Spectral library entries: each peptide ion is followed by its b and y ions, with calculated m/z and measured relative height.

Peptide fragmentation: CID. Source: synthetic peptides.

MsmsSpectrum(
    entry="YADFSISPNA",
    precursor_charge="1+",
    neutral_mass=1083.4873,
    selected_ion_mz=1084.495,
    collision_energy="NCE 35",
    ms2=[(350.135, 7, "b3"), (388.183, 42, "y4"), (497.203, 6, "b4"), (501.267, 5, "y5"), (584.235, 19, "b5"), (588.299, 10, "y6"), (697.319, 34, "b6"), (735.367, 14, "y7"), (784.351, 100, "b7"), (850.394, 11, "y8"), (881.404, 8, "b8"), (921.431, 2, "y9"), (995.447, 25, "b9")]
)

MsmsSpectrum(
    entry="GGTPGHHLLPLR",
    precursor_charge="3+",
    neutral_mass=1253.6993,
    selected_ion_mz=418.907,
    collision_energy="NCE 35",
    ms2=[(216.098, 6, "b3"), (313.151, 2, "b4"), (370.172, 8, "b5"), (374.745, 100, "y6^2"), (379.191, 2, "b8^2"), (385.256, 16, "y3"), (435.733, 6, "b9^2"), (443.275, 5, "y7^2"), (471.785, 6, "y8^2"), (498.340, 6, "y4"), (520.312, 72, "y9^2"), (570.835, 4, "y10^2"), (611.424, 2, "y5")]
)

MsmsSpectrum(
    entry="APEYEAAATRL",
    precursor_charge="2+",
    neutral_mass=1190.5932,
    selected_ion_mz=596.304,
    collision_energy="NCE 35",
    ms2=[(288.203, 8, "y2"), (298.140, 14, "b3"), (301.685, 3, "y6^2"), (389.251, 24, "y3"), (447.738, 2, "y8^2"), (460.288, 44, "y4"), (461.203, 21, "b4"), (512.259, 3, "y9^2"), (530.757, 85, "b10^2"), (531.325, 96, "y5"), (560.785, 100, "y10^2"), (590.246, 3, "b5"), (602.362, 45, "y6"), (661.283, 19, "b6"), (731.405, 50, "y7"), (732.320, 32, "b7"), (803.357, 11, "b8"), (894.468, 51, "y8"), (904.405, 4, "b9"), (1023.511, 26, "y9"), (1060.506, 1, "b10")]
)

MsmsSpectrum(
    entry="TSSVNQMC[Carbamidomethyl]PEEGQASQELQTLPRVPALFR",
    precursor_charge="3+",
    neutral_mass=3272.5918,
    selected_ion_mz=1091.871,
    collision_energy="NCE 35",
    ms2=[(478.295, 6, "y8^2"), (534.837, 2, "y9^2"), (585.361, 2, "y10^2"), (603.361, 2, "y5"), (617.289, 1, "b6"), (649.391, 2, "y11^2"), (702.430, 1, "y6"), (705.933, 3, "y12^2"), (748.329, 2, "b7"), (770.454, 2, "y13^2"), (834.483, 3, "y14^2"), (877.999, 3, "y15^2"), (908.360, 2, "b8"), (913.518, 8, "y16^2"), (955.584, 1, "y8"), (977.547, 3, "y17^2"), (1006.058, 19, "y18^2"), (1070.579, 8, "y19^2"), (1135.100, 3, "y20^2"), (1183.627, 100, "y21^2"), (1263.498, 63, "b11"), (1320.520, 2, "b12"), (1329.162, 33, "y23^2"), (1384.653, 5, "b25^2"), (1393.192, 8, "y24^2"), (1450.213, 17, "y25^2"), (1499.747, 1, "y26^2")]
)

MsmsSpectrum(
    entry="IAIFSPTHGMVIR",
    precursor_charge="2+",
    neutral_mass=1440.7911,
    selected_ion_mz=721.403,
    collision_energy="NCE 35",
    ms2=[(288.203, 3, "y2"), (298.213, 6, "b3"), (356.700, 6, "y6^2"), (387.271, 3, "y3"), (407.224, 6, "y7^2"), (445.281, 2, "b4"), (455.750, 18, "y8^2"), (499.266, 24, "y9^2"), (518.312, 3, "y4"), (532.313, 3, "b5"), (572.800, 43, "y10^2"), (575.333, 20, "y5"), (629.366, 63, "b6"), (664.861, 24, "y12^2"), (712.392, 16, "y6"), (813.440, 6, "y7"), (867.472, 7, "b8"), (910.493, 100, "y8"), (924.494, 2, "b9"), (997.525, 62, "y9"), (1055.534, 3, "b10"), (1144.593, 32, "y10"), (1154.603, 4, "b11"), (1257.677, 3, "y11"), (1267.687, 6, "b12")]
)

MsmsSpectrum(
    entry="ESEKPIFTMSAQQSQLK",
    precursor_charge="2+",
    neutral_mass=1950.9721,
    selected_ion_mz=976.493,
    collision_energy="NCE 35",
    ms2=[(346.124, 2, "b3"), (388.255, 2, "y3"), (474.219, 2, "b4"), (475.287, 4, "y4"), (561.285, 1, "y10^2"), (575.776, 1, "b10^2"), (603.346, 6, "y5"), (675.324, 2, "b12^2"), (684.356, 5, "b6"), (731.405, 14, "y6"), (739.887, 5, "y13^2"), (802.442, 10, "y7"), (803.935, 16, "y14^2"), (831.425, 9, "b7"), (846.898, 4, "b15^2"), (868.456, 10, "y15^2"), (889.474, 20, "y8"), (903.441, 3, "b16^2"), (911.972, 5, "y16^2"), (932.472, 7, "b8"), (1020.514, 17, "y9"), (1063.513, 6, "b9"), (1121.562, 28, "y10"), (1150.545, 2, "b10"), (1221.582, 4, "b11"), (1268.630, 30, "y11"), (1349.641, 2, "b12"), (1381.714, 4, "y12"), (1477.699, 3, "b13"), (1478.767, 100, "y13"), (1564.731, 2, "b14"), (1692.790, 1, "b15"), (1805.874, 1, "b16")]
)

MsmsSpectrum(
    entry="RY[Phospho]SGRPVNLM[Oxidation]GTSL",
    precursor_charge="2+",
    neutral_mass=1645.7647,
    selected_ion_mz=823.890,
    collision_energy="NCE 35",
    ms2=[(320.182, 2, "y3"), (400.138, 4, "b2"), (448.711, 1, "b7^2"), (487.170, 4, "b3"), (505.732, 6, "b8^2"), (524.238, 4, "y5"), (544.192, 10, "b4"), (552.298, 1, "y10^2"), (562.274, 21, "b9^2"), (580.808, 3, "y11^2"), (624.324, 3, "y12^2"), (635.792, 18, "b10^2"), (637.323, 6, "y6"), (664.302, 9, "b11^2"), (700.293, 100, "b5"), (714.826, 12, "b12^2"), (745.839, 9, "y13^2"), (751.365, 13, "y7"), (758.342, 25, "b13^2"), (797.345, 19, "b6"), (850.434, 1, "y8"), (896.414, 17, "b7"), (947.487, 41, "y9"), (1010.457, 10, "b8"), (1103.588, 4, "y10"), (1123.541, 5, "b9"), (1160.609, 2, "y11"), (1247.641, 3, "y12"), (1270.576, 3, "b10"), (1490.671, 2, "y13")]
)

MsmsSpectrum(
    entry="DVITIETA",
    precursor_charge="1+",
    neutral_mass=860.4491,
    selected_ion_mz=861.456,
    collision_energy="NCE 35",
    ms2=[(328.187, 2, "b3"), (429.234, 9, "b4"), (433.229, 4, "y4"), (534.277, 12, "y5"), (542.318, 24, "b5"), (647.361, 7, "y6"), (671.361, 62, "b6"), (772.409, 100, "b7")]
)

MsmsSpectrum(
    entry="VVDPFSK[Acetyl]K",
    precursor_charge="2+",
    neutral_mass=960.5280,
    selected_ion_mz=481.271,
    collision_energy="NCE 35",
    ms2=[(199.144, 25, "b2"), (314.171, 27, "b3"), (324.689, 2, "y5^2"), (382.203, 21, "y6^2"), (404.250, 2, "y3"), (431.737, 3, "y7^2"), (551.319, 2, "y4"), (648.372, 47, "y5"), (763.398, 100, "y6"), (815.430, 2, "b7"), (862.467, 3, "y7")]
)

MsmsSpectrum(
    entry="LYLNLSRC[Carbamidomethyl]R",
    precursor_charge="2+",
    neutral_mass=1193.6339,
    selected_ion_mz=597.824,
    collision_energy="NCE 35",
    ms2=[(175.119, 12, "y1"), (277.155, 100, "b2"), (335.150, 32, "y2"), (346.187, 14, "y5^2"), (390.239, 10, "b3"), (403.208, 24, "y6^2"), (430.753, 7, "b7^2"), (459.751, 80, "y7^2"), (491.251, 10, "y3"), (504.282, 22, "b4"), (541.282, 51, "y8^2"), (578.283, 24, "y4"), (617.366, 12, "b5"), (691.367, 12, "y5"), (704.398, 2, "b6"), (805.410, 17, "y6"), (860.499, 34, "b7"), (918.494, 15, "y7"), (1020.530, 29, "b8")]
)

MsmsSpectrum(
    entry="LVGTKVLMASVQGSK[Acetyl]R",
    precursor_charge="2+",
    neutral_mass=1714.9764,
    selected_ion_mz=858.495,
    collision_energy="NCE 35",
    ms2=[(270.181, 1, "b3"), (345.224, 4, "y2"), (371.229, 7, "b4"), (421.762, 2, "b8^2"), (432.257, 6, "y3"), (437.741, 1, "y8^2"), (457.281, 2, "b9^2"), (489.278, 25, "y4"), (499.324, 13, "b5"), (500.797, 2, "b10^2"), (503.261, 1, "y9^2"), (550.331, 2, "b11^2"), (559.803, 2, "y10^2"), (598.392, 25, "b6"), (614.360, 5, "b12^2"), (617.337, 29, "y5"), (642.871, 2, "b13^2"), (673.385, 13, "y12^2"), (686.387, 3, "b14^2"), (711.476, 33, "b7"), (716.405, 23, "y6"), (723.909, 4, "y13^2"), (752.419, 25, "y14^2"), (771.440, 4, "b15^2"), (801.953, 12, "y15^2"), (803.437, 60, "y7"), (842.517, 33, "b8"), (874.474, 60, "y8"), (913.554, 25, "b9"), (1000.586, 11, "b10"), (1005.515, 77, "y9"), (1099.654, 12, "b11"), (1118.599, 100, "y10"), (1217.667, 58, "y11"), (1227.713, 16, "b12"), (1284.734, 5, "b13"), (1345.762, 9, "y12"), (1371.766, 3, "b14"), (1503.831, 4, "y14"), (1541.872, 5, "b15")]
)